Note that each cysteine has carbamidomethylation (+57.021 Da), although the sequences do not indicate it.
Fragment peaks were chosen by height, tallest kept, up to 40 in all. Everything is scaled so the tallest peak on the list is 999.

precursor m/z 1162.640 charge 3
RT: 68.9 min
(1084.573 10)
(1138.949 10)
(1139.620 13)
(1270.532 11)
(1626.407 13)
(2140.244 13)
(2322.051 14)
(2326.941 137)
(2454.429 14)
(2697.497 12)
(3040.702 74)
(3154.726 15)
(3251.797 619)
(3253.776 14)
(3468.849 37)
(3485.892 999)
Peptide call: AYPNPFVDEVTISDIANVNKVLVNDISGKLIK (confidence 60%); anything else (confidence 40%)
Assigned peaks: y30++ 1626.41; y20+ 2140.24; y25+ 2697.50; y28+ 3040.70; y29+ 3154.73; y30+ 3251.80; prec+ 3485.89

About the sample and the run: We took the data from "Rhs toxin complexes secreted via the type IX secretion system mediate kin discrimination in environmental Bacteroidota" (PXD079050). Taxonomy: Chryseobacterium nematophagum. Recorded for this sample: material: culture supernatant (secreted proteins); genotype: wild type; time: overnight culture; extract: TCA precipitation. Protease for the digest: trypsin. Measurements were performed with timsTOF HT as the instrument.